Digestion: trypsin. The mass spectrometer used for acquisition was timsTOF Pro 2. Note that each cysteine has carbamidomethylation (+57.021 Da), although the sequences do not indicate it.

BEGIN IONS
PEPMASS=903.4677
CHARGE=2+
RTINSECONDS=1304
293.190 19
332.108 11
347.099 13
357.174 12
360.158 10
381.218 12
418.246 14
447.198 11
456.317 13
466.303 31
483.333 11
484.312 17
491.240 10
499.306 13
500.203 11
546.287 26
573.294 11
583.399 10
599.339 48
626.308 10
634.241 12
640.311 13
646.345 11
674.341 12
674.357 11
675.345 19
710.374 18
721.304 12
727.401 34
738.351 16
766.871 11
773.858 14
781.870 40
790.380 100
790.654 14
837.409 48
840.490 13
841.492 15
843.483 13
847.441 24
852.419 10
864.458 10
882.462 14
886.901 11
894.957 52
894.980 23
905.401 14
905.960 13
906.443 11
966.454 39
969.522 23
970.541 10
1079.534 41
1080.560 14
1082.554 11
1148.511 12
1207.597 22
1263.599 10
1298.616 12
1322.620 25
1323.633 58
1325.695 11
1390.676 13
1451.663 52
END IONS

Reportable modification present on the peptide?
No.

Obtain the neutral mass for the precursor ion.
1804.921 Da, calculated as (m/z − 1.00728) × 2.

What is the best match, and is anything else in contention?
- LIKEDQLEYQEELR, probability 99%

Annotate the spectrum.
internal DQL at 357.174, a4 at 456.317, b4-H2O at 466.303, b4 at 484.312, y4 at 546.287, b5 at 599.339, y5 at 674.341, b6-NH3 at 710.374, b6 at 727.401, y12-NH3 2+ at 781.870, y12 2+ at 790.380, y6 at 837.409, precursor-NH3 2+ at 894.957, y7 at 966.454, b8 at 969.522, y8 at 1079.534, y9 at 1207.597, y10 at 1322.620, y11 at 1451.663

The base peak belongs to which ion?
m/z 790.380: y12 2+, the last 12 residues (KEDQLEYQEELR), charge 2+.